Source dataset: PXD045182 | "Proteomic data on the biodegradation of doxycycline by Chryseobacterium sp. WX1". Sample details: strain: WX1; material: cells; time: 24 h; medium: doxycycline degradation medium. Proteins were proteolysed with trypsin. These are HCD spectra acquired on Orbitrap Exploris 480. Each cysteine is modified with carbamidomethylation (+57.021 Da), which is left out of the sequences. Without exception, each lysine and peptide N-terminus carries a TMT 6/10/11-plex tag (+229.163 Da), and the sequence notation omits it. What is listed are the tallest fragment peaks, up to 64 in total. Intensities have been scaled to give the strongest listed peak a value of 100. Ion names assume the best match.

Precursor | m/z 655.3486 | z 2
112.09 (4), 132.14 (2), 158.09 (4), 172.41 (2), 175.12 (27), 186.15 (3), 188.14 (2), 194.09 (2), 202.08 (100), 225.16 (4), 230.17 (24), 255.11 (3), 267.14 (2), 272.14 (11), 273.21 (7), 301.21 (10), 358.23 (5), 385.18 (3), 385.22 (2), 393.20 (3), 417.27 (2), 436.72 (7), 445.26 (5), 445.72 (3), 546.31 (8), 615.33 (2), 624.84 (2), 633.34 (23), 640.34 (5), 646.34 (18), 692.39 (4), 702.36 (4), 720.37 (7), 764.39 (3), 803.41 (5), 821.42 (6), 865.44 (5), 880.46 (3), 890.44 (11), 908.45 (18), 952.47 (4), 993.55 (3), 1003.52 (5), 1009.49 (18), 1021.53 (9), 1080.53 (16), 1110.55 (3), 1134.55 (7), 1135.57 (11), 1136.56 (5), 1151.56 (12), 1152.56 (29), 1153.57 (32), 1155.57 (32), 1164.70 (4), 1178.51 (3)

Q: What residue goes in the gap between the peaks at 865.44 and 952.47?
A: That is a gap of 87.03, so it matches serine (S) (residue mass 87.03).

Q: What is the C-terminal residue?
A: That is arginine (R).

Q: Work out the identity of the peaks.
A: 175.12: y1 +R, 764.39: y7, 865.44: y8 +T, 952.47: y9 +S, 1009.49: y10 +G, 301.21: b1 +A, 358.23: b2 +G, 445.26: b3 +S, 546.31: b4 +T, 633.34: b5 +S, 720.37: b6 +S, 821.42: b7 +T, 908.45: b8 +S, 1021.53: b9 +I, 1135.57: b10 +N, 158.09: y1-NH3, 272.14: y2-NH3, 385.22: y3-NH3, 615.33: b5-H2O, 702.36: b6-H2O, 803.41: b7-H2O, 890.44: b8-H2O, 1003.52: b9-H2O, 273.21: a1, 417.27: a3, 646.34: parent-H2O++, 112.09: Imm-R-NH3, 230.17: tag ion

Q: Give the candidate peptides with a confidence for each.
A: AGSTSSTSINR (very high)